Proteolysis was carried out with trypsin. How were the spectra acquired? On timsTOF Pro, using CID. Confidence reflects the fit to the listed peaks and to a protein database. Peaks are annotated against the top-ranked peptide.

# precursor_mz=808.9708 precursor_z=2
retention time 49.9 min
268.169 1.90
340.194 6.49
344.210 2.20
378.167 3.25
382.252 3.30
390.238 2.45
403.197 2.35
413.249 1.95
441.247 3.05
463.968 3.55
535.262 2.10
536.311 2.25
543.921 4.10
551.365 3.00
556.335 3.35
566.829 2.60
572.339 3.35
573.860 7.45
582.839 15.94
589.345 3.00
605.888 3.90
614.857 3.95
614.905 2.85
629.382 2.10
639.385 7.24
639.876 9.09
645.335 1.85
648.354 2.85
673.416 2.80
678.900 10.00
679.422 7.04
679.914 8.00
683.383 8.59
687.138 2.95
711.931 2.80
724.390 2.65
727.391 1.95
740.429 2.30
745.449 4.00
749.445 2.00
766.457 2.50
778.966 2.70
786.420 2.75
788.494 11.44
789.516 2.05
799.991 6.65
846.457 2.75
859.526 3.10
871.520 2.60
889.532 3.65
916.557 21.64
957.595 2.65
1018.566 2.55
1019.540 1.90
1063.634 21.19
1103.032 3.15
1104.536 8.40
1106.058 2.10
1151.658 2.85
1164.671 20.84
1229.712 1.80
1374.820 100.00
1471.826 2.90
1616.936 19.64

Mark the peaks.
- y7, 788.494
- y8, 859.526
- y9, 916.557
- y10, 1063.634
- y11, 1164.671
- y11^2+, 582.839
- y12^2+, 639.385
- y13, 1374.820
- b3, 340.194
- b12^2+, 614.857
- y13-18^2+, 678.900
- b5-18, 536.311
- b6-18, 683.383
- p, 1616.936

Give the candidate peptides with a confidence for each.
ELPLTFGAGTKLELK, 99%

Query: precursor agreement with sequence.
Error +5.3 ppm vs. calculated m/z 808.9665.

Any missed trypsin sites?
The peptide has 1, after K11.

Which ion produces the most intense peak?
For m/z 1374.820, the assignment is y13: the last 13 residues (PLTFGAGTKLELK), charge 1+.

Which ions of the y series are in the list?
y7, y8, y9, y10, y11, y12 and y13.